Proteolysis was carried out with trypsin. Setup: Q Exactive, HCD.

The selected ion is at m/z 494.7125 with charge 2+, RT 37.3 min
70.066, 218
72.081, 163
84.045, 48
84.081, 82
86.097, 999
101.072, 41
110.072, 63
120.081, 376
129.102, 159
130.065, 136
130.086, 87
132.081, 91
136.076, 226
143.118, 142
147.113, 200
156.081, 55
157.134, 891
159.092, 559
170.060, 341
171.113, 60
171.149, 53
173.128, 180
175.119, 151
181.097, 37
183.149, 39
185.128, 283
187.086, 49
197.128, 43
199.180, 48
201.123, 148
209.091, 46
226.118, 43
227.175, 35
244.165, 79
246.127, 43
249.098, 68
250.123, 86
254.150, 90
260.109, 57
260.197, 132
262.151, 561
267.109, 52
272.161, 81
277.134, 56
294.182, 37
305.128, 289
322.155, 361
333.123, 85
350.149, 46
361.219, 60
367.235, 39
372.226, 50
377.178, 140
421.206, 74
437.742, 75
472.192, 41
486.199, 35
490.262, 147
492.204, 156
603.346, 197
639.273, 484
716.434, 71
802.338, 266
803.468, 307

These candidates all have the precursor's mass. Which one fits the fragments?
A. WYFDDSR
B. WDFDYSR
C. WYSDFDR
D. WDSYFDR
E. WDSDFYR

Chosen: A (WYFDDSR).

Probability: 0.99
Labelled peaks:
m/z 120.081: imm. F
m/z 136.076: imm. Y
m/z 159.092: imm. W
m/z 175.119: y1
m/z 262.151: y2
m/z 322.155: a2
m/z 350.149: b2
m/z 377.178: y3
m/z 486.199: precursor-NH3 2+
m/z 492.204: y4
m/z 639.273: y5
m/z 802.338: y6